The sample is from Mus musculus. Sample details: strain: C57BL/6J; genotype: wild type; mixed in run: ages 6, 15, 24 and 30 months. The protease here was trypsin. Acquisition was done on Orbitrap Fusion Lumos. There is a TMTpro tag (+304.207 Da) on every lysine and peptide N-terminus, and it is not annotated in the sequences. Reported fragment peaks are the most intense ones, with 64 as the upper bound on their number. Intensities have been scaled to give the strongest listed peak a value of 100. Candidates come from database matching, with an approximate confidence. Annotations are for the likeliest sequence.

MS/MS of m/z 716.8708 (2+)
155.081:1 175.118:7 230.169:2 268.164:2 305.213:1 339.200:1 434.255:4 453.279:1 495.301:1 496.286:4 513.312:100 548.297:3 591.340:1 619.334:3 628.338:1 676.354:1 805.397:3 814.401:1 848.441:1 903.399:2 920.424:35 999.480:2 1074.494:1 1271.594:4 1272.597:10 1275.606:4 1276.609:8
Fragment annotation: 175.118: y1+ +R, 513.312: y5+, 628.338: y6+ +D, 814.401: y8+ +GE, 999.480: y10+ +NA, 434.255: b1+ +E, 548.297: b2+ +N, 619.334: b3+ +A, 676.354: b4+ +G, 805.397: b5+ +E, 920.424: b6+ +D, 1074.494: b8+ +PG, 496.286: y5-NH3+, 903.399: b6-NH3+, 591.340: a3+, 155.081: int PG, 268.164: int PGL, 339.200: int PGLA, 305.213: cleaved tag
Match: ENAGEDPGLAR
Est. probability: 99%
Not ruled out: none
PTMs: only the fixed ones
Theoretical neutral mass: 1431.7279 Da
Precursor mass error: -0.6 ppm
Explained intensity: 85%
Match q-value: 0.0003
From protein: Dermcidin (DCD, P81605)
Position in protein: 43-53
Protein's organism: Homo sapiens
Residues the ladder does not order: P7-G8, L9-A10